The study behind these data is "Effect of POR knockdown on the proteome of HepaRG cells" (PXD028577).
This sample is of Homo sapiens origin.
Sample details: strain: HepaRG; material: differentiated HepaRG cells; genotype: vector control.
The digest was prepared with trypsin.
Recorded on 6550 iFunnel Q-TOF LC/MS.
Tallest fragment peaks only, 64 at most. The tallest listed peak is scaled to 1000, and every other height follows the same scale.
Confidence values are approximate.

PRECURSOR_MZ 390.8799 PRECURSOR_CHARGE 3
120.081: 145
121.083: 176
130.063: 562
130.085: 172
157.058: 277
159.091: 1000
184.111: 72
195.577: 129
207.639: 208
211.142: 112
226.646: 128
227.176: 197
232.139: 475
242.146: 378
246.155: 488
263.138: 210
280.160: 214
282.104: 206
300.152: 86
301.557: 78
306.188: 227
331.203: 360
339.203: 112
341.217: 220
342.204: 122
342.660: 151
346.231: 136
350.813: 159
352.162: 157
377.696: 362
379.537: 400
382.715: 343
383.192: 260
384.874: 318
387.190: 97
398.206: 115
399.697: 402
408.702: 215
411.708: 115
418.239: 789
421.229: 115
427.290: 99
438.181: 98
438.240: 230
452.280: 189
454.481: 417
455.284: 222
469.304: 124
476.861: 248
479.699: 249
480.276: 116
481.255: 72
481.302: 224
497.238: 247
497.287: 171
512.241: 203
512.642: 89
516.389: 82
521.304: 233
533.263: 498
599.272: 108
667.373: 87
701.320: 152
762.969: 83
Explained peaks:
  159.091 immonium W
  418.239 y4
  533.263 y5
  232.139 y2
  399.697 y7-H2O²⁺
  242.146 b2
  331.203 y3
  384.874 precursor-H2O³⁺
  408.702 y7²⁺
  452.280 b4
  701.320 y6-H2O
Proposed peptide: IQLPWDSVGR, probability 99%
Modified residues: none | Theoretical neutral mass: 1169.6193 Da | Taxon: Homo sapiens | Residues whose order the peaks leave open: I1-Q2, G9-R10